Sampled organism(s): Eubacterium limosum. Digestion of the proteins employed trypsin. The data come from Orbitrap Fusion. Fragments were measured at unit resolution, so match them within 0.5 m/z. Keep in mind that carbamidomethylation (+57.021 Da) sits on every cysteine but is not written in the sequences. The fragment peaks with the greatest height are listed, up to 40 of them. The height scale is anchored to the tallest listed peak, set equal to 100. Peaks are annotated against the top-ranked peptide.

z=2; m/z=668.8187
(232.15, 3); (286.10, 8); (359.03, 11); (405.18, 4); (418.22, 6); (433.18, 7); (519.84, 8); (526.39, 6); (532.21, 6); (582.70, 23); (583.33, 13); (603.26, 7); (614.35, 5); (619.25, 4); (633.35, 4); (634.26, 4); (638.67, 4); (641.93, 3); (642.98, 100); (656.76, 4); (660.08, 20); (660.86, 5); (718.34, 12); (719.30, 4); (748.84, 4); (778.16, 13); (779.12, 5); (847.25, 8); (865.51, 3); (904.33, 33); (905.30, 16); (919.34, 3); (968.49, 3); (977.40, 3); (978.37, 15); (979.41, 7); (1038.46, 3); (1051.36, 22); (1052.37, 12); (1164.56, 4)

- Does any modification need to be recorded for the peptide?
  Nope.

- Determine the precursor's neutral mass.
  Evaluating 2 × (m/z − 1.00728) gives 1335.623 Da.

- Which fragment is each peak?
  232.15 is y2, 418.22 is y3, 532.21 is y4, 603.26 is y5, 718.34 is y6, 847.25 is y7, 904.33 is y8, 1051.36 is y9, 526.39 is y9²⁺, 1164.56 is y10, 582.70 is y10²⁺, 286.10 is b3, 433.18 is b4, 619.25 is b6, 919.34 is b9, 405.18 is a4, 660.08 is parent-H2O²⁺, 719.30 is y6 13C, 905.30 is y8 13C, 1052.37 is y9 13C

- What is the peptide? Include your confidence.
  TALFGEDANWGR
Match confidence: firm